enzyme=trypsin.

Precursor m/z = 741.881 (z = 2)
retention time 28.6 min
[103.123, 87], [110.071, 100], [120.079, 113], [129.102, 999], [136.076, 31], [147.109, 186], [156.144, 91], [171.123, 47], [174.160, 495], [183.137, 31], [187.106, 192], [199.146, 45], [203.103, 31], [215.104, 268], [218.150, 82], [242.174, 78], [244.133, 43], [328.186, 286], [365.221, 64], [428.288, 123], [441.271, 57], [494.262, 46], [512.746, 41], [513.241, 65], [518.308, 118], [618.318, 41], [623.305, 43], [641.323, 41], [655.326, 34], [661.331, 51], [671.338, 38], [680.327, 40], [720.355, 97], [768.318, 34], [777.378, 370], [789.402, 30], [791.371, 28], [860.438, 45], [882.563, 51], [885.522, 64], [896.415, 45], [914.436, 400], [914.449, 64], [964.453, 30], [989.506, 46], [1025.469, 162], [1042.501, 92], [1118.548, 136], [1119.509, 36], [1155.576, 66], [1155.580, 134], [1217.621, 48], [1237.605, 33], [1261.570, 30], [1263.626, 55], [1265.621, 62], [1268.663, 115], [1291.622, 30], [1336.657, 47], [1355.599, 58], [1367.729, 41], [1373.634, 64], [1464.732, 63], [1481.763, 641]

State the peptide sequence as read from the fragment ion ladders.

Precursor m/z = 741.881, charge = 2+, neutral mass = 1481.747 Da.

y ions in order from the C-terminus, measured from water plus a proton (19.018):
y2 218.150: +199.132 = possibly A + K (order not shown)
y3 365.221: +147.071 = F
y4 494.262: +129.041 = E
y5 623.305: +129.043 = E
y6 720.355: +97.050 = P
y7 777.378: +57.023 = G
y8 914.436: +137.058 = H
y9 1042.501: +128.065 = Q
y10 1155.580: +113.079 = L/I
y11 1268.663: +113.083 = L/I
y12 1367.729: +99.066 = V
Last y ion to MH+: 115.03 = D

b ladder, read from the N-terminal end, beginning with a proton (1.007):
b2 215.104: +214.097 = possibly D + V (order not shown)
b3 328.186: +113.082 = L/I
b4 441.271: +113.085 = L/I
b ion 989.506: +548.235 = an unassigned stretch
b ion 1118.548: +129.042 = E
b ion 1265.621: +147.073 = F
b ion 1336.657: +71.036 = A
From the end of the b ladder to the whole peptide (MH+, less water): 128.09 = K

The spectrum is assigned to DVLLQHGPEEFAK, calculated mass 1481.751 Da. The steps do not tell L from I, so the letters chosen there are not shown by the ladders.

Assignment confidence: 99%
Interpreted peaks: 218.15 y2 +AK, 365.22 y3 +F, 494.26 y4 +E, 623.31 y5 +E, 720.36 y6 +P, 777.38 y7 +G, 914.44 y8 +H, 1042.50 y9 +Q, 1155.58 y10 +L, 1268.66 y11 +L, 1367.73 y12 +V, 215.10 b2 +DV, 328.19 b3 +L, 441.27 b4 +L, 989.51 b9, 1118.55 b10 +E, 1265.62 b11 +F, 1336.66 b12 +A, 129.10 y1-H2O, 1025.47 y9-NH3, 512.75 y9-H2O(2+), 513.24 y9-NH3(2+), 187.11 a2, 110.07 immonium H, 120.08 immonium F